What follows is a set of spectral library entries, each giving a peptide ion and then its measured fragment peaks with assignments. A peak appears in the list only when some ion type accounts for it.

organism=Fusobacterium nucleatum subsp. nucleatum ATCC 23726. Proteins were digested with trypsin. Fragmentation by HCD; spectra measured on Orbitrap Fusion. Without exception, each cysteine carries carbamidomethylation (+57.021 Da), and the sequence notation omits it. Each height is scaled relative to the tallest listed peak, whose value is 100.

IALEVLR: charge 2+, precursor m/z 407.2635
700.437, 100 [y6+]
683.415, 2 [y6-NH3+]
682.426, 2 [y6-H2O+]
629.400, 96 [y5+]
612.374, 5 [y5-NH3+]
516.315, 62 [y4+]
499.291, 4 [y4-NH3+]
498.305, 9 [y4-H2O+]
455.289, 2 [LEVL internal]
427.256, 2 [b4+]
413.241, 9 [ALEV internal]
387.272, 57 [y3+]
370.246, 15 [y3-NH3+]
342.203, 21 [LEV internal]
324.192, 3 [LEV-H2O internal]
314.172, 32 [ALE internal]
298.213, 2 [b3+]
288.204, 15 [y2+]
271.177, 45 [y2-NH3+]
243.135, 49 [LE internal]
229.119, 13 [EV internal]
215.139, 20 [LE-CO internal]
213.160, 13 [VL internal]
211.108, 2 [EV-H2O internal]
201.124, 10 [EV-CO internal]
185.165, 13 [VL-CO internal]
185.129, 69 [b2+]
175.119, 89 [y1+]
158.093, 17 [y1-NH3+]
157.134, 92 [a2+]
157.109, 3 [y1-H2O+]
112.087, 4 [Imm-R-NH3]
102.055, 3 [Imm-E]
Confidence: 99%

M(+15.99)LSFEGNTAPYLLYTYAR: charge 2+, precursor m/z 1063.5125
1778.876, 9 [y15+]
1631.802, 15 [y14+]
1502.765, 39 [y13+]
1445.733, 12 [y12+]
1331.698, 22 [y11+]
1230.655, 30 [y10+]
1159.615, 100 [y9+]
899.498, 11 [y7+]
786.413, 16 [y6+]
673.331, 31 [y5+]
510.268, 14 [y4+]
421.173, 9 [SFEG internal]
374.208, 19 [PYL internal]
348.159, 16 [b3+]
330.148, 22 [b3-H2O+]
284.161, 9 [b3-CH4SO+]
261.126, 50 [b2+]
233.132, 48 [a2+]
197.129, 26 [b2-CH4SO+]
175.119, 44 [y1+]
Confidence: 90%

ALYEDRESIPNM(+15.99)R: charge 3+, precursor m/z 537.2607
964.439, 10 [b8+]
946.429, 4 [b8-H2O+]
936.444, 6 [a8+]
798.413, 5 [y7-CH4SO+]
769.869, 3 [y12++]
737.870, 11 [y12-CH4SO++]
713.326, 24 [y11++]
681.327, 100 [y11-CH4SO++]
669.369, 6 [y6-CH4SO+]
631.795, 7 [y10++]
599.796, 20 [y10-CH4SO++]
567.277, 8 [y9++]
535.274, 23 [y9-CH4SO++]
533.251, 28 [y4+]
469.252, 46 [y4-CH4SO+]
436.199, 5 [y3+]
372.200, 8 [y3-CH4SO+]
267.129, 11 [y4++]
235.130, 5 [y4-CH4SO++]
185.129, 13 [b2+]
175.119, 11 [y1+]
157.134, 59 [a2+]
136.076, 27 [Imm-Y]
Confidence: 99%

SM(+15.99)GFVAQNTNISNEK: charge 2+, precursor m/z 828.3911
1421.706, 19 [y13+]
1217.618, 39 [y11+]
1200.594, 8 [y11-NH3+]
1199.601, 6 [y11-H2O+]
1118.549, 84 [y10+]
1101.525, 17 [y10-NH3+]
1100.542, 7 [y10-H2O+]
1047.511, 30 [y9+]
1030.485, 32 [y9-NH3+]
1029.501, 7 [y9-H2O+]
919.452, 42 [y8+]
902.429, 10 [y8-NH3+]
805.409, 27 [y7+]
704.360, 26 [y6+]
687.335, 7 [y6-NH3+]
590.317, 28 [y5+]
538.235, 11 [b5+]
520.225, 11 [b5-H2O+]
510.240, 22 [a5+]
477.232, 92 [y4+]
474.236, 10 [b5-CH4SO+]
460.206, 8 [y4-NH3+]
459.222, 7 [y4-H2O+]
446.242, 8 [FVAQ internal]
443.225, 6 [NTNI internal]
439.166, 33 [b4+]
421.155, 15 [b4-H2O+]
411.171, 92 [a4+]
390.200, 25 [y3+]
373.172, 12 [y3-NH3+]
352.134, 17 [M(+15.99)GF internal]
331.125, 7 [SNE internal]
330.142, 8 [NTN internal]
304.166, 11 [GFV internal]
292.097, 89 [b3+]
276.156, 18 [y2+]
274.086, 17 [b3-H2O+]
258.145, 20 [y2-H2O+]
235.075, 100 [b2+]
228.135, 8 [NI internal]
228.098, 17 [b3-CH4SO+]
216.098, 18 [NT internal]
205.097, 12 [GF internal]
205.064, 7 [M(+15.99)G internal]
200.103, 9 [AQ internal]
177.102, 7 [GF-CO internal]
171.076, 27 [b2-CH4SO+]
147.113, 26 [y1+]
Confidence: 99%

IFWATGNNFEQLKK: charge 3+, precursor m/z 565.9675
1249.652, 24 [y11+]
1232.630, 5 [y11-NH3+]
1178.615, 36 [y10+]
1161.589, 7 [y10-NH3+]
1077.569, 26 [y9+]
1060.542, 8 [y9-NH3+]
1020.545, 10 [y8+]
906.506, 14 [y7+]
889.476, 4 [y7-NH3+]
792.462, 17 [y6+]
709.861, 4 [y12-NH3++]
645.393, 17 [y5+]
627.382, 7 [y5-H2O+]
625.331, 8 [y11++]
616.326, 4 [y11-H2O++]
589.812, 10 [y10++]
581.300, 4 [y10-NH3++]
539.289, 9 [y9++]
516.352, 10 [y4+]
510.779, 3 [y8++]
499.325, 7 [y4-NH3+]
498.342, 5 [y4-H2O+]
405.176, 4 [FEQ internal]
388.293, 11 [y3+]
387.162, 3 [TGNN internal]
371.194, 3 [EQL internal]
370.246, 3 [QLK internal]
359.171, 6 [WAT internal]
334.156, 20 [FW internal]
306.161, 23 [FW-CO internal]
275.208, 25 [y2+]
261.160, 20 [b2+]
258.124, 19 [WA internal]
258.109, 5 [EQ internal]
257.197, 4 [y2-H2O+]
242.187, 7 [LK internal]
233.165, 86 [a2+]
230.129, 24 [WA-CO internal]
173.092, 7 [AT internal]
159.092, 100 [Imm-W]
159.077, 5 [TG internal]
147.113, 39 [y1+]
145.097, 7 [AT-CO internal]
Confidence: 99%

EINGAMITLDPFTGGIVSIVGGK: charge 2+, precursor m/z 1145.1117
1560.870, 20 [y16+]
1459.815, 10 [y15+]
1346.736, 28 [y14+]
1231.709, 100 [y13+]
987.585, 20 [y11+]
886.539, 25 [y10+]
829.513, 13 [y9+]
659.411, 37 [y7+]
616.278, 15 [b6+]
599.252, 15 [b6-NH3+]
598.266, 14 [b6-H2O+]
573.305, 34 [PFTGGI internal]
560.342, 66 [y6+]
485.237, 30 [b5+]
473.310, 12 [y5+]
468.211, 13 [b5-NH3+]
467.226, 65 [b5-H2O+]
460.220, 18 [PFTGG internal]
459.265, 12 [MITL internal]
457.242, 12 [a5+]
414.200, 11 [b4+]
396.189, 72 [b4-H2O+]
374.150, 23 [NGAM internal]
360.225, 50 [y4+]
357.178, 13 [b3+]
346.178, 21 [MIT internal]
339.167, 37 [b3-H2O+]
328.168, 14 [MIT-H2O internal]
326.172, 24 [LDP internal]
261.156, 56 [y3+]
243.134, 19 [b2+]
243.109, 51 [NGA internal]
228.135, 20 [GGI internal]
225.124, 14 [b2-H2O+]
215.139, 38 [a2+]
204.135, 10 [y2+]
186.124, 11 [y2-H2O+]
Confidence: 99%